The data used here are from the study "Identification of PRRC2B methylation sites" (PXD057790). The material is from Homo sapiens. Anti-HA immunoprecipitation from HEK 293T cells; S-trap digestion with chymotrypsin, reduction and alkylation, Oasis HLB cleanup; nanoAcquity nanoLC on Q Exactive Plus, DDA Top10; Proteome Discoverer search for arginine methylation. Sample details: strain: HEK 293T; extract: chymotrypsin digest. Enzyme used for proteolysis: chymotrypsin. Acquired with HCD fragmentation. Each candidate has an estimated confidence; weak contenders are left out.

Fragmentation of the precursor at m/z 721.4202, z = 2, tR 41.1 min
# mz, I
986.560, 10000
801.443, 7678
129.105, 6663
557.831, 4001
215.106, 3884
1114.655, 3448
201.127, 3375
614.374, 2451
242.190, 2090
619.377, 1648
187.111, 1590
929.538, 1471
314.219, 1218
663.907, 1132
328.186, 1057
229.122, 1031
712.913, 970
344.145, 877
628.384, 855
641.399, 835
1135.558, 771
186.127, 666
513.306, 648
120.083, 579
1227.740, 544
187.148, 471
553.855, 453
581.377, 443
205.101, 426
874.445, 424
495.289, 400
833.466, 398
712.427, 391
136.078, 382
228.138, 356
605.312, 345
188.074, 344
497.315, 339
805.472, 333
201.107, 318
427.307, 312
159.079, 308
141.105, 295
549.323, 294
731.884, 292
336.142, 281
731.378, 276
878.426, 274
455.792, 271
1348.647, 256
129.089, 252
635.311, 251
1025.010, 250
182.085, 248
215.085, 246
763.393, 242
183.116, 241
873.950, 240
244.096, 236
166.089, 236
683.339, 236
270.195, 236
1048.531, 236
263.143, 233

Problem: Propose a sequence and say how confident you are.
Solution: DVIKGKPVRIMW
ID confidence: 99%

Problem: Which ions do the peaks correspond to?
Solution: KGK internal (314.219), b3 (328.186), b5-H2O (495.289), b9++ (497.315), b5 (513.306), y9-NH3++ (549.323), b10++ (553.855), y9++ (557.831), y10++ (614.374), b11++ (619.377), b6 (641.399), y11++ (663.907), parent-NH3++ (712.913), y6 (801.443), y7 (929.538), y8 (986.560), y9 (1114.655), y10 (1227.740)

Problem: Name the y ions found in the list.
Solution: y6, y7, y8, y9, y10 and y11.